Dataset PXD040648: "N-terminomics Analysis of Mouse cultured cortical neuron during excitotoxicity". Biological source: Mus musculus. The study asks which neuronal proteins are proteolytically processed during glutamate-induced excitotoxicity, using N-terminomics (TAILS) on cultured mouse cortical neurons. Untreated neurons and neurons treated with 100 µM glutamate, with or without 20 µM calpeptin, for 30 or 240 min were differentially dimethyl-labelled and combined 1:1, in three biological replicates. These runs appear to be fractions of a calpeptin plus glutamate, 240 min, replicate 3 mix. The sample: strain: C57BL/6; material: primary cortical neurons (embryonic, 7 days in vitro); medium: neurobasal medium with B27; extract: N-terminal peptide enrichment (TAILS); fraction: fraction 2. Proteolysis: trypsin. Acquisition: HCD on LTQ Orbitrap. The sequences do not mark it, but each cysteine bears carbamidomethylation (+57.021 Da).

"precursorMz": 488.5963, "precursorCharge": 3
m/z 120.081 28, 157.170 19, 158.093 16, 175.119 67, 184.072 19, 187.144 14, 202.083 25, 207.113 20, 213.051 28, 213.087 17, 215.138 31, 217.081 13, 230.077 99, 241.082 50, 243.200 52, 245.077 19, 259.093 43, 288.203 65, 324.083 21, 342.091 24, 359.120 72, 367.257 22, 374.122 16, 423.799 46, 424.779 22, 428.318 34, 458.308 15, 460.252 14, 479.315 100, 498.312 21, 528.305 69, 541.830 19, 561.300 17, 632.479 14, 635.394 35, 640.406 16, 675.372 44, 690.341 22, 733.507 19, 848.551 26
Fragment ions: y1 at 175.12 | y2 at 288.20 | y4 at 460.25 | y5 at 561.30 | y6 at 690.34 | b4 at 528.31 | b5 at 675.37 | y1-NH3 at 158.09 | a1 at 157.17 | immonium F at 120.08
Match: [+28.0313]-K[+28.0313]LDDFVETGDIR
Confidence in the match: probable
Not ruled out: -
Modifications: dimethylation on the N-terminus and dimethylation on K1
Theoretical neutral mass: 1462.7668 Da
Share of listed intensity explained: 27%
Backbone bonds with an ion: 7 of 11
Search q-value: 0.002
Residues whose order the peaks leave open: K1-D4, G9-D10